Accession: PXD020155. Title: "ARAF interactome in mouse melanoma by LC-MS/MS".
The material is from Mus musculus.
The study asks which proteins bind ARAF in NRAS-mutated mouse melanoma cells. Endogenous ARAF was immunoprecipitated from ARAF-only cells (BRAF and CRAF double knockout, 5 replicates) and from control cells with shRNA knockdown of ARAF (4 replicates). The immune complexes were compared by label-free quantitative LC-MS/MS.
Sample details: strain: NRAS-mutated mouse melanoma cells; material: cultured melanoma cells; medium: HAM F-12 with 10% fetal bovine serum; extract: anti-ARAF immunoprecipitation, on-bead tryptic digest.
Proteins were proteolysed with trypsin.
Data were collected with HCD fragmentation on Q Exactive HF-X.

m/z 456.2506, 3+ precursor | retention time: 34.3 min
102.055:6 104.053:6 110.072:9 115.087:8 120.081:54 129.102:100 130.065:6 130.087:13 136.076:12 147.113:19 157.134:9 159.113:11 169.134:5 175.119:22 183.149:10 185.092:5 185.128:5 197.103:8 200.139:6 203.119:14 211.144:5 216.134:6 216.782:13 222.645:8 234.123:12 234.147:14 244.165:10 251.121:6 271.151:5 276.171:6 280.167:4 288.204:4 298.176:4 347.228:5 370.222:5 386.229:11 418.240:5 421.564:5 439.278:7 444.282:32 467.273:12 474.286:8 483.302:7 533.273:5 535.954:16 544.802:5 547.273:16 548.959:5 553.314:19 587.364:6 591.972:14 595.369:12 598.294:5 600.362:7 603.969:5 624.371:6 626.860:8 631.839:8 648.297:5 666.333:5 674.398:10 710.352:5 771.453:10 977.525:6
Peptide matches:
- NFKEEFKPLSK | 99%
Mods: none; Molecular formula: C64H99N15O18; Monoisotopic mass: 1365.7293 Da; Precursor error: +0.5 ppm; Explained intensity: 46%; Backbone bonds with an ion: 8 of 10; Protein match: A kinase anchor protein 9 (Akap9, E9QQ10); Organism: Mus musculus; Measured neutral mass: 1365.730 Da
Labelled peaks:
Imm-E 102.055
Imm-F 120.081
y1-H2O 129.102
y1-NH3 130.087
y1 147.113
y2-H2O 216.134
y4++ 222.645
a2 234.123
y2 234.147
internal-PLS-H2O 280.167
internal-PLS 298.176
y3 347.228
y4 444.282
y9-NH3++ 544.802
y9++ 553.314
y10++ 626.860
b5 648.297
y8 977.525